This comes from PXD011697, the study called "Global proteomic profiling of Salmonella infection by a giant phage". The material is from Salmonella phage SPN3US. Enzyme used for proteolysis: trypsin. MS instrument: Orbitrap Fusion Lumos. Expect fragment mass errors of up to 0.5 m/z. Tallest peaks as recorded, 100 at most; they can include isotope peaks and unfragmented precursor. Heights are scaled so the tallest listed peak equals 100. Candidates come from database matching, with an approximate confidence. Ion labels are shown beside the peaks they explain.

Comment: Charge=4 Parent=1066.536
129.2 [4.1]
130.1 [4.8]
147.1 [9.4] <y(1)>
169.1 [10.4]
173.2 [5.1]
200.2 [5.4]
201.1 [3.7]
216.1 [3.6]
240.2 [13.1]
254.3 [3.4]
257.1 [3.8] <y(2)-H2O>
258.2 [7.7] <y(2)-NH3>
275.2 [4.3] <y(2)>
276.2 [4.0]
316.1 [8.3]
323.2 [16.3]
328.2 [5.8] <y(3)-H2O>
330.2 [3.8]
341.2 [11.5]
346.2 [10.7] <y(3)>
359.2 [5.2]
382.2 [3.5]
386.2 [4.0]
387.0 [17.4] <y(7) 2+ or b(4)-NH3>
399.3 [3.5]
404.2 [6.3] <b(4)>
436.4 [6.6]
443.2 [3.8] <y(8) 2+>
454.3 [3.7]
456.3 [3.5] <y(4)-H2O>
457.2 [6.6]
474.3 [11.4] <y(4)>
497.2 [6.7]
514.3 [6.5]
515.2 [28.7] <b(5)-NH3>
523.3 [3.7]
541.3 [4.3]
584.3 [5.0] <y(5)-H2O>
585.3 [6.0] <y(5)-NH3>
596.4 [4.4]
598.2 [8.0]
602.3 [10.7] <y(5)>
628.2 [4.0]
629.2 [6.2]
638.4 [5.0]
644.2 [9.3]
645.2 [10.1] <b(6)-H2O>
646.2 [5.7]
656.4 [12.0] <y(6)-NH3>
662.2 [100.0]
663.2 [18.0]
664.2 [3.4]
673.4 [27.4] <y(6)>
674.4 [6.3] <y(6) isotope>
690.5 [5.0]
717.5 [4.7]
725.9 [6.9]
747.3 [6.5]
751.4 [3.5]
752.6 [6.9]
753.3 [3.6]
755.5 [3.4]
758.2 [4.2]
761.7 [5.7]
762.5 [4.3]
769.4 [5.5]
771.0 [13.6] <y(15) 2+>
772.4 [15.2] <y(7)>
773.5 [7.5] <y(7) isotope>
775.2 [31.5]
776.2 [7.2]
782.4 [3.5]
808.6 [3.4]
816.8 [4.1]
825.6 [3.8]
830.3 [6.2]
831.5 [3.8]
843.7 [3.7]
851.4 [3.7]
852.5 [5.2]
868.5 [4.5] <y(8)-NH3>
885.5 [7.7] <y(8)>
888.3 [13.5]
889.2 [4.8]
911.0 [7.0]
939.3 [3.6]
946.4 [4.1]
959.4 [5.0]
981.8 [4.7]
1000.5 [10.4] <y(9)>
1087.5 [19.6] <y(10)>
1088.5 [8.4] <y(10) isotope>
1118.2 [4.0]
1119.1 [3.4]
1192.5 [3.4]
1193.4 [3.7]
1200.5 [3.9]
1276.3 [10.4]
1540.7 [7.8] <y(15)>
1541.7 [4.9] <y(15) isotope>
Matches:
1. C(cam)GDAQMLLAEEQTQLAHLNNTAVTIPAATLSDLVAQQAQK, 90%
Elemental formula: C180H300N52O63S2; Explained intensity: 36%; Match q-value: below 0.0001; Precursor neutral mass: 4262.115 Da